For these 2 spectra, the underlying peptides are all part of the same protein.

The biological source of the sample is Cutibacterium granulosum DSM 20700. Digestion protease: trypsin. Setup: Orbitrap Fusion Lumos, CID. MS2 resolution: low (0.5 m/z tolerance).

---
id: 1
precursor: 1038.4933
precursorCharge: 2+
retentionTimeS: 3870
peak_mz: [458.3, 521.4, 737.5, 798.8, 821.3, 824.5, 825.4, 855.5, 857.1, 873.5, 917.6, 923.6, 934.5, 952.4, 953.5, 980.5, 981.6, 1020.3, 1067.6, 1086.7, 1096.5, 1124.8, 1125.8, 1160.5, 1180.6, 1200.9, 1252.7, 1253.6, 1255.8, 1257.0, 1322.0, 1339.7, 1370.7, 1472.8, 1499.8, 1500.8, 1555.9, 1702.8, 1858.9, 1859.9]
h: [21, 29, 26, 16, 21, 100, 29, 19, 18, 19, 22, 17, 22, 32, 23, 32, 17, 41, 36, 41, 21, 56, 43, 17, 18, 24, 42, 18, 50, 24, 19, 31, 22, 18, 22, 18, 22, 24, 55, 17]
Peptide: SAIFSAEDMGSGVSSEFGVKA
Confidence in the match: 0.90
Peak assignments:
521.4  y5
737.5  y7
821.3  b8
824.5  y8
825.4  y8 13C
923.6  y9
934.5  b9-H2O
952.4  b9
953.5  b9 13C
980.5  y10
981.6  y10 13C
1067.6  y11
1096.5  b11
1124.8  y12
1125.8  y12 13C
1252.7  b13
1253.6  b13 13C
1255.8  y13
1339.7  b14
1370.7  y14
1499.8  y15
1500.8  y15 13C
1555.9  b16
1702.8  b17
1858.9  b19
1859.9  b19 13C

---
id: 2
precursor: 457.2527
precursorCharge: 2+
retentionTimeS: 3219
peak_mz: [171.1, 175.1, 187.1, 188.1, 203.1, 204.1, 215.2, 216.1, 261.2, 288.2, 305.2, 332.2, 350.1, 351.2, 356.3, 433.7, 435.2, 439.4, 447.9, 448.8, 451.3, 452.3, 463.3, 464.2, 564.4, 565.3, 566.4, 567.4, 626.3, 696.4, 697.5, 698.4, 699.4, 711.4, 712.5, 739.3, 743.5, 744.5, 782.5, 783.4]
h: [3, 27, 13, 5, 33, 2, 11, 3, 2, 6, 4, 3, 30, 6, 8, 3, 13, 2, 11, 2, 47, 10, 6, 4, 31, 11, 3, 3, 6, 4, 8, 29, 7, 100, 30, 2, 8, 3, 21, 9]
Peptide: MAFLYIR
Confidence in the match: 0.99
Peak assignments:
175.1  y1 or a2
203.1  b2
288.2  y2
332.2  b3-H2O
350.1  b3
351.2  b3 13C
356.3  y5 2+
435.2  a4
451.3  y3
452.3  y3 13C
463.3  b4
564.4  y4
565.3  y4 13C
626.3  b5
711.4  y5
712.5  y5 13C
739.3  b6
782.5  y6
783.4  y6 13C

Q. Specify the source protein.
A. NADH-quinone oxidoreductase subunit F (H641_05903, U1FA80).

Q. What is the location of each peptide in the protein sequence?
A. MAFLYIR (127-133), SAIFSAEDMGSGVSSEFGVKA (435-455).

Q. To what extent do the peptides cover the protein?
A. Coverage by residue: 28 of 455 (6%).